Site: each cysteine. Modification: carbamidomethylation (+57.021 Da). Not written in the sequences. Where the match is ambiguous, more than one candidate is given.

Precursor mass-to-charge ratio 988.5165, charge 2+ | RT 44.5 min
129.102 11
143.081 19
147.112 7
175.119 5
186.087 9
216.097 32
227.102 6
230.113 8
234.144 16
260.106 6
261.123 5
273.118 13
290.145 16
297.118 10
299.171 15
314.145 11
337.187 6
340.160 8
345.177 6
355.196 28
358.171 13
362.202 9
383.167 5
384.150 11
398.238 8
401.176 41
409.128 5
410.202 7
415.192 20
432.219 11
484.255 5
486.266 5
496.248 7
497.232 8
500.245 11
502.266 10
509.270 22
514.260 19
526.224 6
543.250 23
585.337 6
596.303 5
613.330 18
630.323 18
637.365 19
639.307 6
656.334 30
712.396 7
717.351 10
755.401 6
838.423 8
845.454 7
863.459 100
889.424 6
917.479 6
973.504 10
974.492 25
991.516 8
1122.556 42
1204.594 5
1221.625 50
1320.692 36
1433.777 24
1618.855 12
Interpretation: [+43.0058]-VSQGQLVVMQPEKFQSK [99%]
Theoretical neutral mass: 1975.0197 Da
Error: -0.6 ppm
Backbone bonds with an ion: 15 of 16
Protein: Protein disulfide-isomerase A4 (PDIA4, P13667)
Organism: Homo sapiens
Observed mass: 1975.018 Da
Identified fragments:
y1 147.112
y2 234.144
y3 362.202
y4 509.270
y5 637.365
y7 863.459
y8 991.516
y9 1122.556
y10 1221.625
y11 1320.692
y12 1433.777
y14 1618.855
y16^2 917.479
b1 143.081
b2 230.113
b3 358.171
b4 415.192
b5 543.250
b6 656.334
b7 755.401
y1-H2O 129.102
y3-NH3 345.177
y7-H2O 845.454
y8-H2O 973.504
y8-NH3 974.492
y10-NH3 1204.594
b3-H2O 340.160
b5-NH3 526.224
b6-NH3 639.307
int(QG) 186.087
int(SQ) 216.097
int(PE) 227.102
int(MQ) 260.106
int(SQG) 273.118
int(GQL) 299.171
int(QGQ) 314.145
int(PEK-H2O) 337.187
int(PEK) 355.196
int(GQLV) 398.238
int(SQGQ) 401.176
int(PEKF) 502.266
int(PEKFQ) 630.323
int(PEKFQS) 717.351

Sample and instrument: The material is from Homo sapiens. Sample details: clinical group: histologically normal; time: fetal; material: testis; extract: basic reversed-phase peptide fractionation; method: basic reversed-phase fractionation, LTQ Orbitrap Elite; fraction: 10. The proteins were cleaved with trypsin. Fragmentation used: HCD.